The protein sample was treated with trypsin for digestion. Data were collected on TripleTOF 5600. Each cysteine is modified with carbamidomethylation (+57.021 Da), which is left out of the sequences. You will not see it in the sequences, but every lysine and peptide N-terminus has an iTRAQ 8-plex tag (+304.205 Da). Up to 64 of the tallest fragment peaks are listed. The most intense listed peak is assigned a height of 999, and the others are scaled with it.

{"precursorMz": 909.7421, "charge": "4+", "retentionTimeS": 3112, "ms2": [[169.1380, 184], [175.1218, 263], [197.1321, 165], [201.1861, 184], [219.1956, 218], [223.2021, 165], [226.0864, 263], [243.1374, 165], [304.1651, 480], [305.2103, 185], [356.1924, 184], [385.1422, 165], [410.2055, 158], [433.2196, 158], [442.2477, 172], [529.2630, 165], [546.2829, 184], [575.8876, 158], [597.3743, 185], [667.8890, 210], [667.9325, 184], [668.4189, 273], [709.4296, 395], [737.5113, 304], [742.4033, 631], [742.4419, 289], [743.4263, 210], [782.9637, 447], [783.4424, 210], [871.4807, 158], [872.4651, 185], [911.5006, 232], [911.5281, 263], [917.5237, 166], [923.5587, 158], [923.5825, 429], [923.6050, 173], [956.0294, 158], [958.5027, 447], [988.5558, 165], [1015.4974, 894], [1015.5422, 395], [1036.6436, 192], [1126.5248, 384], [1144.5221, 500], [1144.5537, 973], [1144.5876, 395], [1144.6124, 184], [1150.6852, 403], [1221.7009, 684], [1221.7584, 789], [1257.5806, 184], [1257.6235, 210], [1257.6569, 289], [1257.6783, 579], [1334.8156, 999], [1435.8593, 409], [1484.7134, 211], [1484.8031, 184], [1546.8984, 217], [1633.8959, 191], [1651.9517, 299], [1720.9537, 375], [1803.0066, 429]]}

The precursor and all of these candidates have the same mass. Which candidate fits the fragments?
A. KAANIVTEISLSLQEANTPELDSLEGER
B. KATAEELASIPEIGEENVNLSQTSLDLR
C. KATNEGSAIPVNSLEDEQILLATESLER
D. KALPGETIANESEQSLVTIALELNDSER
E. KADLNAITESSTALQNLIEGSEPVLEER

E fits best. The matched b and y ions number 5 for A, 2 for B, 3 for C, 3 for D and 18 for E.

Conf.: 99%
Peak identities:
  175.12 y1+
  304.17 y2+
  305.21 whole tag
  356.19 int(LQN)
  529.26 y4-NH3+
  546.28 y4+
  709.43 b8-H2O++
  737.51 b1+
  742.40 y6+
  782.96 b9++
  911.50 b12-H2O++
  923.58 b3+
  956.03 b13++
  958.50 y8+
  1015.50 y9+
  1036.64 b4+
  1126.52 y10-H2O+
  1144.55 y10+
  1150.69 b5+
  1221.76 b6+
  1257.62 y11+
  1334.82 b7+
  1435.86 b8+
  1546.90 b9-H2O+
  1651.95 b10+
  1720.95 b11-H2O+